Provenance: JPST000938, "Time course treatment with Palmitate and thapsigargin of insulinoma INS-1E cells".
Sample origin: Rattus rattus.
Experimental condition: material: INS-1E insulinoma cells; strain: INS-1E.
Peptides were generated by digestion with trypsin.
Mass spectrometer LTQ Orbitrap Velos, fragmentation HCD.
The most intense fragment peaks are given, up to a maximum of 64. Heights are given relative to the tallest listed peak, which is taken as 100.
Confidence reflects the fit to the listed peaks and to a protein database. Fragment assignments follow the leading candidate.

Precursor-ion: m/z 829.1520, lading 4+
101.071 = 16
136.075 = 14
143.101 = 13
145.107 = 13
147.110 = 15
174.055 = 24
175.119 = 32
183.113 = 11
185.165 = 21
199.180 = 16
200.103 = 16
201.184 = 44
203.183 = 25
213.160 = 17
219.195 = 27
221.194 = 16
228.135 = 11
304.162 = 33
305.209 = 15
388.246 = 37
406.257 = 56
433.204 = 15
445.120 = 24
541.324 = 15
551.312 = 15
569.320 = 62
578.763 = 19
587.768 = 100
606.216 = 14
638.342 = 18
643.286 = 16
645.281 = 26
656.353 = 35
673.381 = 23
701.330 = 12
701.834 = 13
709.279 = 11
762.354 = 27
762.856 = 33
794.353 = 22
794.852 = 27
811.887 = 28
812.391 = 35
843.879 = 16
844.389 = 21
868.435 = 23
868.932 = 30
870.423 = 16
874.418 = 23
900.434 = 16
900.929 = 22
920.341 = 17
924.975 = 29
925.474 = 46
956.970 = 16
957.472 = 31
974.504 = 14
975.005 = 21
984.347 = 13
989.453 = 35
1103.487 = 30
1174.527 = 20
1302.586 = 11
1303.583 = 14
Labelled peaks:
175.119	y1 +R
304.162	y2 +E
433.204	y3 +E
709.279	y5 +M[Oxidation]E
984.347	y7 +C[Carbamidomethyl]D
794.353	y10++ +GNK[iTRAQ8plex]
843.879	y11++ +V
900.434	y12++ +L
956.970	y13++ +I
406.257	b1 +[iTRAQ8plex]-T
569.320	b2 +Y
656.353	b3 +S
874.418	b4 +W[Dioxidation]
989.453	b5 +D
1103.487	b6 +N
1174.527	b7 +A
1302.586	b8 +Q
645.281	y5-CH4SO
920.341	y7-CH4SO
762.354	y10-CH4SO++
811.887	y11-CH4SO++
868.435	y12-CH4SO++
924.975	y13-CH4SO++
551.312	b2-H2O
541.324	a2
101.071	imm. Q
136.075	imm. Y
305.209	tag ion
762.856	y10-CH4SO++ isotope
794.852	y10++ isotope
812.391	y11-CH4SO++ isotope
844.389	y11++ isotope
868.932	y12-CH4SO++ isotope
900.929	y12++ isotope
925.474	y13-CH4SO++ isotope
957.472	y13++ isotope
1303.583	b8 isotope
Peptide call: [iTRAQ8plex]-TYSW[Dioxidation]DNAQVILVGNK[iTRAQ8plex]C[Carbamidomethyl]DM[Oxidation]EEER - 0.90
Modified residues: an iTRAQ 8-plex tag on the N-terminus, dioxidation on W4, an iTRAQ 8-plex tag on K15, carbamidomethylation on C16 and oxidation on M18; Chemical formula: C126[13C]14H221N37[15N]2O49S2; Calculated mass: 3312.5852 Da; Precursor mass error: -1.9 ppm; Intensity explained: 61%; Backbone bonds with an ion: 17 of 21; Measured neutral mass: 3312.579 Da; Order not fixed by the main ion series: G13-K15, C16-D17, M18-E19